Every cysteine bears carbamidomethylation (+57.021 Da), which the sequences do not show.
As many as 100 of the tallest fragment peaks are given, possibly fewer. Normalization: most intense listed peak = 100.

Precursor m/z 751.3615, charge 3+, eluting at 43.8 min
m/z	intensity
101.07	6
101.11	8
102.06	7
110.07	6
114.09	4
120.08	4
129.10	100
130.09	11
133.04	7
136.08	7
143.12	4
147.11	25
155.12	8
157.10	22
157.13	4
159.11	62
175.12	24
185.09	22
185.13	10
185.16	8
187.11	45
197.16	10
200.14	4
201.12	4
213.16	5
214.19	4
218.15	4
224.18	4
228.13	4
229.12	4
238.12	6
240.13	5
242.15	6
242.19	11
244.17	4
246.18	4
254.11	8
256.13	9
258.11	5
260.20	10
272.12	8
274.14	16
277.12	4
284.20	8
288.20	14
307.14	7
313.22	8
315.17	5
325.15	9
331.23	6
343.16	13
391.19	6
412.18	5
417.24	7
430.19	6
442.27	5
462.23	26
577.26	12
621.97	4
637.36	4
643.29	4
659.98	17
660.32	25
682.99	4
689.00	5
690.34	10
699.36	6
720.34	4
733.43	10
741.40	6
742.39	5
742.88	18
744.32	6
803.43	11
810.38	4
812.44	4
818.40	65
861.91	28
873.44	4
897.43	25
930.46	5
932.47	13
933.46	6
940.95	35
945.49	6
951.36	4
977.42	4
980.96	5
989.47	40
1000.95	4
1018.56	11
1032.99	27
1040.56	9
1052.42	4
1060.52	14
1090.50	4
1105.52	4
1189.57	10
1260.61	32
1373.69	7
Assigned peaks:
175.12	y1
288.20	y2
417.24	y3
720.34	y11 2+
818.40	y13 2+
861.91	y14 2+
897.43	y15 2+
940.95	y16 2+
989.47	y17 2+
659.98	y17 3+
1032.99	y18 2+
689.00	y18 3+
187.11	b2
274.14	b3
980.96	y17-NH3 2+
256.13	b3-H2O
159.11	a2
254.11	int. SPS-H2O
272.12	int. SPS
343.16	int. SPSA
101.07	immonium Q
102.06	immonium E
133.04	immonium C(cam)
136.08	immonium Y
660.32	y17 3+ isotope
Best hit: SVSPSASPVVCYQSNRDELR with an M+1 precursor
Reliability: 0.90
Mods: only the fixed ones
Calculated mass: 2250.0699 Da
Backbone bonds with an ion: 10 of 19
Precursor neutral mass: 2251.063 Da (M+1 peak)
Order not shown by the fragments: S1-V2, P8-V9, V10-D17

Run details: Origin (species): Homo sapiens. The sample: method: strong cation exchange fractionation; extract: strong cation exchange peptide fraction; fraction: SCX fraction 4. Digestion protease: trypsin. How were the ions fragmented? By HCD.